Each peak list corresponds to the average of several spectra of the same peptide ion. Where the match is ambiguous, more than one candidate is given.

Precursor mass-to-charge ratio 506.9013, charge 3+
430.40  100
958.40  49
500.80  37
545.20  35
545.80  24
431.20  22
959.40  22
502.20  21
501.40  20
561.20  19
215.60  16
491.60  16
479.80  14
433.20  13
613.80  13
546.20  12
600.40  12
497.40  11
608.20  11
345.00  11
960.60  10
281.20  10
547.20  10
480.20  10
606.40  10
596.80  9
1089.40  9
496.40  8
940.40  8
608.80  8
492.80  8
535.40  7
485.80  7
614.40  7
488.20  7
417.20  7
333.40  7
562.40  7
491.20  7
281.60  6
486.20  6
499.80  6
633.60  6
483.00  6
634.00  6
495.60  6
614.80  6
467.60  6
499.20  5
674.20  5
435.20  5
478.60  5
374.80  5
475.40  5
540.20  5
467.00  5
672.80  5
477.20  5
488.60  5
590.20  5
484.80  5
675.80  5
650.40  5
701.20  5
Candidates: {"YEPPIDDGAMPSAR": 0.90}
Stretches of unproven order: Y1-E2, P3-I5, D6-A9, S12-A13
Identified fragments:
  333.40 y_3
  430.40 y_4
  215.60 y_4 2+
  561.20 y_5
  281.20 y_5 2+
  613.80 y_12 2+
  600.40 b_5
  958.40 b_9
  479.80 b_9 2+
  1089.40 b_10
  545.20 b_10 2+
  672.80 b_13 2+
  940.40 b_9-H2O
  500.80 precursor-H2O 3+
  431.20 y_4 isotope
  959.40 b_9 isotope

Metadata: The sample originates from Danio rerio. MS/MS fragmentation: CID. MS2 resolution: low (0.5 m/z tolerance).